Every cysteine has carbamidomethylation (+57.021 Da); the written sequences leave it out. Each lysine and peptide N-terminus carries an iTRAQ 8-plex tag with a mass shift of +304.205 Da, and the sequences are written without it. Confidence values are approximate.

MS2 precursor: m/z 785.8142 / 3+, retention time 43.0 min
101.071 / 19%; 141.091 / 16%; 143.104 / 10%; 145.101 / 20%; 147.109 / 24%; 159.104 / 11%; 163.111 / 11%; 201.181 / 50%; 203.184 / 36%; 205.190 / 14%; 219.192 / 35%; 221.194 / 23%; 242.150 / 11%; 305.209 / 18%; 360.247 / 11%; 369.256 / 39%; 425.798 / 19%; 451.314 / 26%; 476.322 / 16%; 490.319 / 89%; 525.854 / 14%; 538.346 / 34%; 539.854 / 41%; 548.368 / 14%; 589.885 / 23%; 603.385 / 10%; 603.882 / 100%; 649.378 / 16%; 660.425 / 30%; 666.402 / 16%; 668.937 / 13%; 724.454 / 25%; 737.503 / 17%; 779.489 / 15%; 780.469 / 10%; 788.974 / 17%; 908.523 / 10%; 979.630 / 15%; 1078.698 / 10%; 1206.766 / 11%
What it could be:
* KLEVQLQELQSK, 99%
Mods: only the fixed ones; Molecular formula: C84[13C]21H183N26[15N]3O30; Theoretical neutral mass: 2354.4301 Da; Precursor error: -4.0 ppm; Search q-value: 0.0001; Measured neutral mass: 2354.421 Da; Order not fixed by the main ion series: none
Fragment ions: 101.07 immonium Q; 242.15 internal-QL; 305.21 tag ion; 369.26 b(1)^2; 425.80 b(2)^2; 451.31 y(1); 490.32 b(3)^2; 538.35 y(2); 539.85 b(4)^2; 603.88 b(5)^2; 649.38 y(3)-NH3; 660.43 b(6)^2; 666.40 y(3); 724.45 b(7)^2; 737.50 b(1); 779.49 y(4); 788.97 b(8)^2; 908.52 y(5); 979.63 b(3); 1078.70 b(4); 1206.77 b(5)

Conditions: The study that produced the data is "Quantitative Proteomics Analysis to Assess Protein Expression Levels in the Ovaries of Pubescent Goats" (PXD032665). Material from Capra hircus was analysed. Recorded for this sample: strain: Anhui white goat; material: ovary; itraq mix: prepubertal and pubertal ovaries. enzyme=trypsin. The peptides were measured on Q Exactive HF.